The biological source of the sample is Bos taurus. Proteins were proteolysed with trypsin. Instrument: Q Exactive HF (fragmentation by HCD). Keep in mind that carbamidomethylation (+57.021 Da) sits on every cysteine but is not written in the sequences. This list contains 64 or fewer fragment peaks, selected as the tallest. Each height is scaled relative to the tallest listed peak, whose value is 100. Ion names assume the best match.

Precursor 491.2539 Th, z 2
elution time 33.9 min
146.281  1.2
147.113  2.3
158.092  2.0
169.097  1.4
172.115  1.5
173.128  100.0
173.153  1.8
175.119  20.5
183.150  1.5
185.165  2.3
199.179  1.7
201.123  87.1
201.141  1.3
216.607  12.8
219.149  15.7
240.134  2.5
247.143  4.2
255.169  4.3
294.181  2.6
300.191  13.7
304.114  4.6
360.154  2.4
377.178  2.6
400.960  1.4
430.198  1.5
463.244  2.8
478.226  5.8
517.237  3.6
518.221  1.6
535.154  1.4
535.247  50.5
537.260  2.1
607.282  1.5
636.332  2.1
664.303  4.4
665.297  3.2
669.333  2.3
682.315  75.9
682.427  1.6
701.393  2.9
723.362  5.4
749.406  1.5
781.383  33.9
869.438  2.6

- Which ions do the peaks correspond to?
  y1 = 175.119, y3 = 377.178, y4 = 478.226, y5 = 535.247, y6 = 682.315, y7 = 781.383, b2 = 201.123, b3 = 300.191, y1-17 = 158.092, y3-17 = 360.154, y5-18 = 517.237, y5-17 = 518.221, y6-18 = 664.303, a2 = 173.128, int VF-28 = 219.149, int VF = 247.143, int TSD = 304.114

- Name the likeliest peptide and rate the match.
  1. SLVFGTSDR (almost certain, 99%)

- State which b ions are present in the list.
  b2 and b3.

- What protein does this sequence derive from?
  Somatotropin (GH1, P01246), residues 126 to 134 (not unique: other genes encoding it, 7).